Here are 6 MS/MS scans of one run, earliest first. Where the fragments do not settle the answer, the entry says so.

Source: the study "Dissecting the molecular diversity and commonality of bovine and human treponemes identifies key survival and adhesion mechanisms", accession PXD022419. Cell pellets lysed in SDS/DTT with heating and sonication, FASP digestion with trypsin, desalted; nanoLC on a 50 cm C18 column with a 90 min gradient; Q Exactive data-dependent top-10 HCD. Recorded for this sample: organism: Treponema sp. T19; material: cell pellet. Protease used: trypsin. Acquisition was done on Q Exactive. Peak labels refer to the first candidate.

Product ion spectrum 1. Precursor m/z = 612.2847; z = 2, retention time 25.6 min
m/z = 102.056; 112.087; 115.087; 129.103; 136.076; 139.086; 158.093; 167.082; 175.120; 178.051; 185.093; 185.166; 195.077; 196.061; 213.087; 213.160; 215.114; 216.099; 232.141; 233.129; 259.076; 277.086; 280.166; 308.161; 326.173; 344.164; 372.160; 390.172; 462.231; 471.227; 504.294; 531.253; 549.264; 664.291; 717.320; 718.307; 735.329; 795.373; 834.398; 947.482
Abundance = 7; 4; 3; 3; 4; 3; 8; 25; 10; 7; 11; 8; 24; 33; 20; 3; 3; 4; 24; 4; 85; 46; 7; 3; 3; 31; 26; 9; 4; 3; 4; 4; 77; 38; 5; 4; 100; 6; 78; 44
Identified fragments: nothing assigned
Peptide call: unknown

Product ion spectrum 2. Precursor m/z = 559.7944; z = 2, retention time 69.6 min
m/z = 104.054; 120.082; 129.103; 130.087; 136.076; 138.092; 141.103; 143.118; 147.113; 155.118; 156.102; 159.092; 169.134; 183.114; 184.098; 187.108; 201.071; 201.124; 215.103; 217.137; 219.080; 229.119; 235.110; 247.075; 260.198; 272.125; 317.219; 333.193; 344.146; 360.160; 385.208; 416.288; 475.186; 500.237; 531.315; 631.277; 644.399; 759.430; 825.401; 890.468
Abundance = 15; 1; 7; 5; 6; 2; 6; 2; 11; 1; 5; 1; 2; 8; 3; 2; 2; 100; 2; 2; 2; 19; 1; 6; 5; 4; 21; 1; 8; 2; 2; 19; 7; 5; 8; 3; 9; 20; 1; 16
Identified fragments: 104.054 -> imm. M | 129.103 -> y1-H2O+ | 130.087 -> y1-NH3+ | 147.113 -> y1+ | 187.108 -> internal DV-CO | 201.124 -> a2+ | 215.103 -> internal DV | 219.080 -> internal MD-CO | 229.119 -> b2+ | 247.075 -> internal MD | 260.198 -> y2+ | 272.125 -> internal DVG | 317.219 -> y3+ | 344.146 -> internal DLD | 360.160 -> b3+ | 385.208 -> internal LDVG | 416.288 -> y4+ | 475.186 -> b4+ | 531.315 -> y5+ | 644.399 -> y6+ | 759.430 -> y7+ | 890.468 -> y8+
Peptide call: DLMDLDVGIK
Posterior probability: 99%
Intensity explained: 85%

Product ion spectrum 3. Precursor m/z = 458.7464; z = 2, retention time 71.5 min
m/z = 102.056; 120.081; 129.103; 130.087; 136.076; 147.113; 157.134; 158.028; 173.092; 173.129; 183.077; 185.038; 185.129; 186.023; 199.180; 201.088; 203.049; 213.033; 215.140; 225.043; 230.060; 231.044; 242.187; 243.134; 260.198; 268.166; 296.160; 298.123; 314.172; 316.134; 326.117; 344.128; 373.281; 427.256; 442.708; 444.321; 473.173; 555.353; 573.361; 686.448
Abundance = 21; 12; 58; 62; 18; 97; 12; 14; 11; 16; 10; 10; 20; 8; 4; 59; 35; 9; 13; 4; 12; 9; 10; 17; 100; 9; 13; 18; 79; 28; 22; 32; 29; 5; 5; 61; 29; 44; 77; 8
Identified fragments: 102.056 -> imm. E | 129.103 -> y1-H2O+ | 130.087 -> y1-NH3+ | 147.113 -> y1+ | 157.134 -> internal AL-CO | 173.092 -> internal EA-CO | 183.077 -> internal EA-H2O | 185.129 -> internal AL | 201.088 -> internal EA | 203.049 -> a2+ | 213.033 -> b2-H2O+ | 215.140 -> internal IE-CO | 231.044 -> b2+ | 242.187 -> y2-H2O+ | 243.134 -> internal IE | 260.198 -> y2+ | 296.160 -> internal IEA-H2O | 314.172 -> internal IEA | 316.134 -> a3+ | 326.117 -> b3-H2O+ | 344.128 -> b3+ | 373.281 -> y3+ | 427.256 -> internal IEAL | 444.321 -> y4+ | 473.173 -> b4+ | 555.353 -> y5-H2O+ | 573.361 -> y5+ | 686.448 -> y6+
Peptide call: C(pyrocam)SIEALLK
Posterior probability: 75%

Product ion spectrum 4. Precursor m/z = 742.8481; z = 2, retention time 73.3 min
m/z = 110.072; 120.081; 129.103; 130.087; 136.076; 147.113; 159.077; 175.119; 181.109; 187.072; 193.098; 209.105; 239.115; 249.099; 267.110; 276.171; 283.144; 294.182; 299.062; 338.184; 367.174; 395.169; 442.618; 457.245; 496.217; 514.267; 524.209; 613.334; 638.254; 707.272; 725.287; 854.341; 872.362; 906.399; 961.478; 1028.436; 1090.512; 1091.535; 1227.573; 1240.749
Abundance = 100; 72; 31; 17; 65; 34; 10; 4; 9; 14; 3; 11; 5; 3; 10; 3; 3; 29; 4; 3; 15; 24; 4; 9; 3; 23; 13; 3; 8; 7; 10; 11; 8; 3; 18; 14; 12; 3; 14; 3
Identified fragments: nothing assigned
Peptide call: unassigned

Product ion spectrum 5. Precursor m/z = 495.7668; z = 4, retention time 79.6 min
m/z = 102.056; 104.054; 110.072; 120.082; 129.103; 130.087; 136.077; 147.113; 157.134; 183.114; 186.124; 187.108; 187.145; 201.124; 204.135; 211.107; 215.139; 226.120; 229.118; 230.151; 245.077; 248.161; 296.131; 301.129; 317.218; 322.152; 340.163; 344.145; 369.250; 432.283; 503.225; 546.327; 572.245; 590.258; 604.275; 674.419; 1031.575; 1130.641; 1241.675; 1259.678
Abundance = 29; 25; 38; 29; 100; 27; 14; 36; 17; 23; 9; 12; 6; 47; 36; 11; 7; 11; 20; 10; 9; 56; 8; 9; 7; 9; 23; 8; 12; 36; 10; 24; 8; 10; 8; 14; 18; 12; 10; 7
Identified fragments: 102.056 -> imm. E | 120.082 -> imm. F | 129.103 -> y1-H2O+ | 130.087 -> y1-NH3+ | 147.113 -> y1+ | 186.124 -> y2-H2O+ | 187.108 -> y2-NH3+ | 201.124 -> y4-NH3++ | 204.135 -> y2+ | 226.120 -> b2-H2O+ | 317.218 -> y3+ | 344.145 -> internal VED | 546.327 -> y6+ | 604.275 -> b6-H2O+ | 674.419 -> y7+ | 1031.575 -> y10+ | 1130.641 -> y11+ | 1241.675 -> y12-H2O+ | 1259.678 -> y12+
Peptide call: DKGFSSVEVEDLKGATLGK
Posterior probability: 40%

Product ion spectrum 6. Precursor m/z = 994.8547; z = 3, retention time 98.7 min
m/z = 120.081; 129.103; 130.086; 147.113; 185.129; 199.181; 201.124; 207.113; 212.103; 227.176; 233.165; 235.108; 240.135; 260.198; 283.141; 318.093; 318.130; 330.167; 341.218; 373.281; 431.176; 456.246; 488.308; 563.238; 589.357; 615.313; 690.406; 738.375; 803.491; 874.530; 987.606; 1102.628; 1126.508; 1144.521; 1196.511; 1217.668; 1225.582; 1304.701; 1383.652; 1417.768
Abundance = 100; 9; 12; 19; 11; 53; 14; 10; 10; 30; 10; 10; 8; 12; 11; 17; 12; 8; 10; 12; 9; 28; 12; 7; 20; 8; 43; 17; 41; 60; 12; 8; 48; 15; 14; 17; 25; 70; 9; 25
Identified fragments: 120.081 -> imm. F | 129.103 -> y1-H2O+ | 130.086 -> y1-NH3+ | 147.113 -> y1+ | 185.129 -> internal IA | 199.181 -> a2+ | 201.124 -> internal IS | 207.113 -> internal SF-CO | 212.103 -> internal PN | 227.176 -> b2+ | 235.108 -> internal SF | 260.198 -> y2+ | 283.141 -> internal PNA | 318.093 -> internal SDD | 318.130 -> internal TTD | 330.167 -> internal TDL | 341.218 -> b3+ | 373.281 -> y3+ | 431.176 -> internal ISDD | 456.246 -> b4+ | 488.308 -> y4+ | 589.357 -> y5+ | 690.406 -> y6+ | 738.375 -> b7+ | 803.491 -> y7+ | 874.530 -> y8+ | 987.606 -> y9+ | 1102.628 -> y10+ | 1126.508 -> b11-H2O+ | 1144.521 -> b11+ | 1217.668 -> y11+ | 1304.701 -> y12+ | 1417.768 -> y13+
Peptide call: LINDPNATM(ox)GTIASFISDDIALTTDLLK selected as M+3
Posterior probability: 99%
Intensity explained: 91%